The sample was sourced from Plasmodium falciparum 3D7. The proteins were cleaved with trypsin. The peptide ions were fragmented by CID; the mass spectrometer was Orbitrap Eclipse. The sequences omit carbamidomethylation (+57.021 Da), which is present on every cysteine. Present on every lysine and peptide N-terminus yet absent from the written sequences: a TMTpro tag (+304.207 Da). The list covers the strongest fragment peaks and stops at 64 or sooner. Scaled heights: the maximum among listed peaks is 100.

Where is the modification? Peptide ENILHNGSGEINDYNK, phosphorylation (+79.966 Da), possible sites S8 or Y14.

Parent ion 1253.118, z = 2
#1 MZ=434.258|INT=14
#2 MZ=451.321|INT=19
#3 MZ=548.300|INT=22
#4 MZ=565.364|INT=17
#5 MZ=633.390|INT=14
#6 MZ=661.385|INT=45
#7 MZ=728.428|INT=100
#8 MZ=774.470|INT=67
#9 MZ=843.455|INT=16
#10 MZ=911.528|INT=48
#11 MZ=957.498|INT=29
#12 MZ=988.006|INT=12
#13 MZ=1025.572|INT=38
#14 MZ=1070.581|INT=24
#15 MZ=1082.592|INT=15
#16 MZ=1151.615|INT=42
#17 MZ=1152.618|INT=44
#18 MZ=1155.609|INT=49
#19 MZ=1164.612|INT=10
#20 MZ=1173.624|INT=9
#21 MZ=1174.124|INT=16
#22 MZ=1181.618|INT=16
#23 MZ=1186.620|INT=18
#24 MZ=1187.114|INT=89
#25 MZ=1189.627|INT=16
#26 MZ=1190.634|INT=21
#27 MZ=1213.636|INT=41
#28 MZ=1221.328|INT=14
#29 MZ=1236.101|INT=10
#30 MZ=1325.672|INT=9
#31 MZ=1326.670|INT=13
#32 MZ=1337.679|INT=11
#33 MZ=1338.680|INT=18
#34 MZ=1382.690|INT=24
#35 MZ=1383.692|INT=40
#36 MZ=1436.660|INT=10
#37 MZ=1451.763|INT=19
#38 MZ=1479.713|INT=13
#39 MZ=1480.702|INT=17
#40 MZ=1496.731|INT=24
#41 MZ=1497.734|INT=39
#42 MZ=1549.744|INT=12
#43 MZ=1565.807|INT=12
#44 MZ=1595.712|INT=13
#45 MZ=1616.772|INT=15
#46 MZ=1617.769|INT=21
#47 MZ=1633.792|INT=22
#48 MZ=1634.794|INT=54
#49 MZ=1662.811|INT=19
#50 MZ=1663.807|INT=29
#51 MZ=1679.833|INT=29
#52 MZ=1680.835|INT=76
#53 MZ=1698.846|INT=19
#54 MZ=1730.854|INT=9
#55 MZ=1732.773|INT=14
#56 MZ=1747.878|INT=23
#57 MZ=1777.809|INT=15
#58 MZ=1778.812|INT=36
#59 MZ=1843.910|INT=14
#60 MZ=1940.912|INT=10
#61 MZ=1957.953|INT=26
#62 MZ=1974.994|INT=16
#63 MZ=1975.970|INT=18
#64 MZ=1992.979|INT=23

Localized to S8: ENILHNGS[+79.9663]GEINDYNK. Looking at y3 at 728.428, y5 at 957.498 and y6 at 1070.581, the match is with S8, not with Y14.

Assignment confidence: confident, 99%
Assigned peaks:
728.428,y3
774.470,b4
911.528,b5
661.385,b3
1152.618,b8-H3PO4 iso1
1151.615,b8-H3PO4
1383.692,y10-H3PO4 iso1
1497.734,y11-H3PO4 iso1
1025.572,b6
957.498,y5
1679.833,b13-H3PO4
1957.953,y14
1496.731,y11-H3PO4
1382.690,y10-H3PO4
1070.581,y6
1633.792,y12-H3PO4
548.300,b2
451.321,y1
1338.680,b10-H3PO4 iso1
565.364,y2
1181.618,y7-H2O
843.455,y4
1777.809,b13
1082.592,b7
633.390,a3
434.258,b1
1326.670,y9-H3PO4 iso1
1337.679,b10-H3PO4
1940.912,y14-NH3
1325.672,y9-H3PO4